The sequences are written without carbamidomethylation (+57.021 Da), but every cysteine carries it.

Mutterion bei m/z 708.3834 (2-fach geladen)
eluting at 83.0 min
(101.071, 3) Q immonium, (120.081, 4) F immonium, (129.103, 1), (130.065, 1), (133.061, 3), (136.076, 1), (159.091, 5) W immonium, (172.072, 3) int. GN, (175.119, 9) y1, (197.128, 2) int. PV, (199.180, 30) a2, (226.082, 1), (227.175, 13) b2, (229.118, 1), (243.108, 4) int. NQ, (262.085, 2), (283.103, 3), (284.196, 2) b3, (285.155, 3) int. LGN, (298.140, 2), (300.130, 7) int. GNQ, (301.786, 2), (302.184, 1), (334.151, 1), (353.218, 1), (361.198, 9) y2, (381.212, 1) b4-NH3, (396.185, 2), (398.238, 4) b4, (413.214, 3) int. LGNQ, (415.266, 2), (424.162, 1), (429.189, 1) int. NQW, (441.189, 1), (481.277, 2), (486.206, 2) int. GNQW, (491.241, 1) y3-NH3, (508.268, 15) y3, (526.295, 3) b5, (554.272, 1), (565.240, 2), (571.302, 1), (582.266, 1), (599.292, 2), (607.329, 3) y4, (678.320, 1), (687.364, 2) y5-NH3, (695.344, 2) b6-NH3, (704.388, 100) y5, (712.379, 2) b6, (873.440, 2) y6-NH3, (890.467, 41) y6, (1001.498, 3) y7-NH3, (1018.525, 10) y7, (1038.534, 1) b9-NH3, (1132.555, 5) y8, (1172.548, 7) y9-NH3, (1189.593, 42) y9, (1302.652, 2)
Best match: LLGNQWPVFWR
Certainty: 99%
Monoisotopic mass: 1414.7510 Da | Mass error: +0.9 ppm | Cleavages seen: 9 of 10 | Protein: DUF1772-domain-containing protein (SMACR_07758, A0A8S8ZKX4) | Protein positions: 57-67 | Measured neutral mass: 1414.752 Da | Residues whose order the peaks leave open: none

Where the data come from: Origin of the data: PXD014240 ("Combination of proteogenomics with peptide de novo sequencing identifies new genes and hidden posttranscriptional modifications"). The analysed material came from Sordaria macrospora. The sample: strain: R19027 (wild type); genotype: wild type; genome: PRJNA391581; material: mycelium; time: 7 days; medium: BMM liquid medium; method: trypsin digestion, pH 8. Digestion was done with trypsin.